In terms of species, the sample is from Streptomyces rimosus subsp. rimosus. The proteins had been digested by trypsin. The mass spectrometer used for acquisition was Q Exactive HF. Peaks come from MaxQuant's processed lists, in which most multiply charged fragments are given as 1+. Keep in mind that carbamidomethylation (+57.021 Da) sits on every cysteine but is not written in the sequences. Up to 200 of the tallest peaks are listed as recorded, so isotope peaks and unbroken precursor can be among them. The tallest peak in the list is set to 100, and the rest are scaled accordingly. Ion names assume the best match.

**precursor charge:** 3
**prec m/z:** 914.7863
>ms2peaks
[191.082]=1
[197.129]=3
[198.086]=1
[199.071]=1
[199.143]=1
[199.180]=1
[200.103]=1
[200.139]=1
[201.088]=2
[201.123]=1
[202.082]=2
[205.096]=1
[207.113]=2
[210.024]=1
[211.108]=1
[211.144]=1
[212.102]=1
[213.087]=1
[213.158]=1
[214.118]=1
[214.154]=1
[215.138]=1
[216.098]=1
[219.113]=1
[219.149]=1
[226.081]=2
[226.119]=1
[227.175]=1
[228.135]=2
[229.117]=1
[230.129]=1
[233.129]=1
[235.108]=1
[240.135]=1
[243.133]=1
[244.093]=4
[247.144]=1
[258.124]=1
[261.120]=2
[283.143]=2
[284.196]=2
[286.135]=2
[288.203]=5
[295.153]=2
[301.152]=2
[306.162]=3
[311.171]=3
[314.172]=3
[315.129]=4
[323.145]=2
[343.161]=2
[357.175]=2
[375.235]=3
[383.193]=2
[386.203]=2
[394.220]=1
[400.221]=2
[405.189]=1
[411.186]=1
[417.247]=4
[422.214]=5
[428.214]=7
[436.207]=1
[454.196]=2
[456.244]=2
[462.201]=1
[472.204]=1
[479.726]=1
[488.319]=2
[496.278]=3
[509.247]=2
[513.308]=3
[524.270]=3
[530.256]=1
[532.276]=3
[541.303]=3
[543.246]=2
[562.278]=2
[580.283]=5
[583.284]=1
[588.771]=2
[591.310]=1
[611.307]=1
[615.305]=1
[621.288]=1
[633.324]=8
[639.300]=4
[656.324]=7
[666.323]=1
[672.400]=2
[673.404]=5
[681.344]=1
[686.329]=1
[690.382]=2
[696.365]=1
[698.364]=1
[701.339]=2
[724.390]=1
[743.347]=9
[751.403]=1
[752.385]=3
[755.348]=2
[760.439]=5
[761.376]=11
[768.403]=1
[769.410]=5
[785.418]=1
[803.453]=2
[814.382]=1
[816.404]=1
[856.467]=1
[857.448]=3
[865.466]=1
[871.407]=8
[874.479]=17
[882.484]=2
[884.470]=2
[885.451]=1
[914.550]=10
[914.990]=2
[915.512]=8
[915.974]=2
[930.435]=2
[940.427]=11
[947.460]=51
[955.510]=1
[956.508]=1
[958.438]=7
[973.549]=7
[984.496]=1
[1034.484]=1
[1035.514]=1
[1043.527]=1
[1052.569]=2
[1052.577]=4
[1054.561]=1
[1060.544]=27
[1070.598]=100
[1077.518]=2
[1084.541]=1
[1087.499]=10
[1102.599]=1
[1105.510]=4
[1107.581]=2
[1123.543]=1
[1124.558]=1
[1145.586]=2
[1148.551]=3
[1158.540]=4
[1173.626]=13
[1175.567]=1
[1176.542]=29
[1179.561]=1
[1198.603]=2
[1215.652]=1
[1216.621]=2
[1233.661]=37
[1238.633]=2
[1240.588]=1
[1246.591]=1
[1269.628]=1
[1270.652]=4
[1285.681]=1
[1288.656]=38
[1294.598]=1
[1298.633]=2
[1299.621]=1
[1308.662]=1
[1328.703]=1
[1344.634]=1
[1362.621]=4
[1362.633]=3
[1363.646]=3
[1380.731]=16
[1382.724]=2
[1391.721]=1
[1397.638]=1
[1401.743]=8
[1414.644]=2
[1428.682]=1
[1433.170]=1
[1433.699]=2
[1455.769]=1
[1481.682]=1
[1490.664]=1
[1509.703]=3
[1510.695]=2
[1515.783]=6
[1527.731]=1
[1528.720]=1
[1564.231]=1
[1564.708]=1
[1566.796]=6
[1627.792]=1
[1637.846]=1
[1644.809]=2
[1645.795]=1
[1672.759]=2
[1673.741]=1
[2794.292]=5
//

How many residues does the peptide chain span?
Its length is 25 residues.

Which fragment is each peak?
y2 +IR	288.203
y3 +S	375.235
y4 +I	488.319
y6 +GQ	673.404
y7 +S	760.439
y8 +N	874.479
y9 +V	973.549
y10 +P	1070.598
y11 +Y	1233.661
y12 +F	1380.731
y13 +W	1566.796
y14 +A	1637.846
b4	323.145
b5 +V	422.214
b6 +S	509.247
b7 +A	580.283
b8 +Y	743.347
b9 +Q	871.407
b9 2+	436.207
b10 +S	958.438
b10 2+	479.726
b11 +F	1105.510
b12 +A	1176.542
b12 2+	588.771
b13 +W	1362.621
b14 +F	1509.703
b14 2+	755.348
b15 +Y	1672.759
y8-H2O	856.467
y8-NH3	857.448
y9-NH3	956.508
y10-H2O	1052.577
y11-H2O	1215.652
y11-NH3	1216.621
b7-H2O	562.278
b10-H2O	940.427
b11-H2O	1087.499
b12-H2O	1158.540
b22-H2O 2+	1175.567
a4	295.153
a5	394.220
a11	1077.518
a12	1148.551
PV internal	197.129
QS-H2O internal	198.086
IS internal	201.123
NS internal	202.082
AY-CO internal	207.113
VN internal	214.118
QS internal	216.098
FA internal	219.113
AW-CO internal	230.129
AY internal	235.108
AW internal	258.124
VNS internal	301.152
PVN internal	311.171
SGQI internal	386.203
FAW internal	405.189
PVNSGQ internal	583.284
b14 M+1	1510.695

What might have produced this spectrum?
GGAHVSAYQSFAWFYPVNSGQISIR
Est. probability: 99%

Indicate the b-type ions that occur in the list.
b4, b5, b6, b7, b8, b9, b10, b11, b12, b13, b14 and b15.